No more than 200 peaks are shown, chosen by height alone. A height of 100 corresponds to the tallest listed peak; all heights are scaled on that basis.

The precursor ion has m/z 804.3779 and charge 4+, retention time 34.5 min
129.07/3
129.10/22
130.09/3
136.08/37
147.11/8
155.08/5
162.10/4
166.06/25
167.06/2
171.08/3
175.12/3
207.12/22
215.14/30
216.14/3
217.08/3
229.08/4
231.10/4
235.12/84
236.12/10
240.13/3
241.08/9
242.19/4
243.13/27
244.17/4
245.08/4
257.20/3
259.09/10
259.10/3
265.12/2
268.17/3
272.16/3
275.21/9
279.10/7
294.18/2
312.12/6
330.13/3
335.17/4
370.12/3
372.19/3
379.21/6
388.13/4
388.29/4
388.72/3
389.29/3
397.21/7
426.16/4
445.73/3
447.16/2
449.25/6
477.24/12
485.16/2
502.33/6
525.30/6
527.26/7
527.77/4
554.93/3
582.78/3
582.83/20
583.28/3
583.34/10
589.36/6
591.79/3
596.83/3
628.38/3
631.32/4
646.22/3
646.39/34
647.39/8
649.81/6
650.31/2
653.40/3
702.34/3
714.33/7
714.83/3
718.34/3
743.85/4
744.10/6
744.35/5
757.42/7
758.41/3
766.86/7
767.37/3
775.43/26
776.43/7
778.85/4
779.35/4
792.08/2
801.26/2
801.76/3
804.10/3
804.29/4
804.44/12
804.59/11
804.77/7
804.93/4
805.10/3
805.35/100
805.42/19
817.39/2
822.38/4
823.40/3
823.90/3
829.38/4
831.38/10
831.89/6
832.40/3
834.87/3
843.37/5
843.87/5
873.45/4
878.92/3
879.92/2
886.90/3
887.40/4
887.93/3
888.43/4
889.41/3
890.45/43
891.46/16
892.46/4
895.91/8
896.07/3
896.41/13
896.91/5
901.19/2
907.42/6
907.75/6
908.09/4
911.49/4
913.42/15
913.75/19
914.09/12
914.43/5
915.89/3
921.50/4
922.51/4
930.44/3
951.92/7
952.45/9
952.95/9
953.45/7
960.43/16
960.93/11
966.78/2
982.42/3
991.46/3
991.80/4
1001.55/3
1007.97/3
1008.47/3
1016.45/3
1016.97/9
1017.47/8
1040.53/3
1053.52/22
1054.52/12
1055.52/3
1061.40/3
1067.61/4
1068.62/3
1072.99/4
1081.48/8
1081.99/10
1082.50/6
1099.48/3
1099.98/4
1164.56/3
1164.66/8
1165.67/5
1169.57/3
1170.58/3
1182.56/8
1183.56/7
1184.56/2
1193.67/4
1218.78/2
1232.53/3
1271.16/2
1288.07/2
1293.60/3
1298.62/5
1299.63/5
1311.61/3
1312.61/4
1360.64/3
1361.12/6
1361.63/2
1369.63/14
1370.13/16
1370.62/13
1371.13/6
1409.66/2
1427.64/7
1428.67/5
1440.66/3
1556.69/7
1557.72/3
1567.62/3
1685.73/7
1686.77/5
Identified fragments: 147.11 -> y1+ +K | 275.21 -> y2+ +K | 388.29 -> y3+ +L | 502.33 -> y4+ +N | 589.36 -> y5+ +S | 646.39 -> y6+ +G | 775.43 -> y7+ +E | 890.45 -> y8+ +D | 445.73 -> y8++ | 1053.52 -> y9+ +Y | 527.26 -> y9++ | 1182.56 -> y10+ +E | 591.79 -> y10++ | 1311.61 -> y11+ +E | 1369.63 -> y23++ | 913.42 -> y23+++ | 991.46 -> y25+++ +PH | 243.13 -> b2+ +LQ(+0.98) | 477.24 -> b4+ +PH | 631.32 -> b6+ +PG | 823.40 -> b14++ | 887.93 -> b15++ +E | 952.45 -> b16++ +E | 1016.97 -> b17++ +E | 1081.48 -> b18++ +E | 129.10 -> y1-H2O+ | 130.09 -> y1-NH3+ | 257.20 -> y2-H2O+ | 628.38 -> y6-H2O+ | 757.42 -> y7-H2O+ | 758.41 -> y7-NH3+ | 379.21 -> y7-H2O++ | 1164.56 -> y10-H2O+ | 582.78 -> y10-H2O++ | 1293.60 -> y11-H2O+ | 1361.12 -> y23-NH3++ | 878.92 -> b15-H2O++ | 1007.97 -> b17-H2O++ | 215.14 -> a2+ | 449.25 -> a4+ | 155.08 -> int PG | 207.12 -> int PH-CO | 217.08 -> int DE-CO | 231.10 -> int EE-CO | 235.12 -> int PH | 241.08 -> int EE-H2O | 242.19 -> int LK | 245.08 -> int DE | 259.09 -> int EE | 259.10 -> int GSN | 268.17 -> int PGL | 279.10 -> int YD | 370.12 -> int EEE-H2O | 372.19 -> int GSNL | 388.13 -> int EEE | 397.21 -> int PGLE | 525.30 -> int PGLEK | 653.40 -> int PGLEKK | 136.08 -> Imm-Y | 216.14 -> a2+ iso1 | 236.12 -> int PH iso1 | 527.77 -> y9++ iso1 | 583.28 -> y10-H2O++ iso1 | 647.39 -> y6+ iso1 | 776.43 -> y7+ iso1 | 823.90 -> b14++ iso1 | 888.43 -> b15++ iso1 | 891.46 -> y8+ iso1 | 892.46 -> y8+ iso2 | 913.75 -> y23+++ iso1 | 914.09 -> y23+++ iso2 | 914.43 -> y23+++ iso3 | 952.95 -> b16++ iso1 | 953.45 -> b16++ iso2 | 991.80 -> y25+++ iso1 | 1008.47 -> b17-H2O++ iso1 | 1017.47 -> b17++ iso1 | 1054.52 -> y9+ iso1 | 1055.52 -> y9+ iso2 | 1081.99 -> b18++ iso1 | 1082.50 -> b18++ iso2 | 1183.56 -> y10+ iso1 | 1184.56 -> y10+ iso2 | 1312.61 -> y11+ iso1 | 1370.13 -> y23++ iso1 | 1370.62 -> y23++ iso2 | 1371.13 -> y23++ iso3
Candidate: LQ(+0.98)PHPGLEKKEEEEEEEEYDEGSNLKK
Probability: 99%
Other contenders: none
Modifications: deamidation on Q2
Monoisotopic mass: 3213.4837 Da
Precursor error: -0.4 ppm
Backbone bonds with an ion: 16 of 26
Source protein: Malectin (MLEC, Q14165)

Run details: Origin (species): Homo sapiens. Sample conditions: clinical group: histologically normal; time: fetal; material: liver; extract: basic reversed-phase peptide fractionation; method: basic reversed-phase fractionation, LTQ Orbitrap Elite; fraction: 03. Digestion was done with trypsin. Fragment ions were generated by HCD.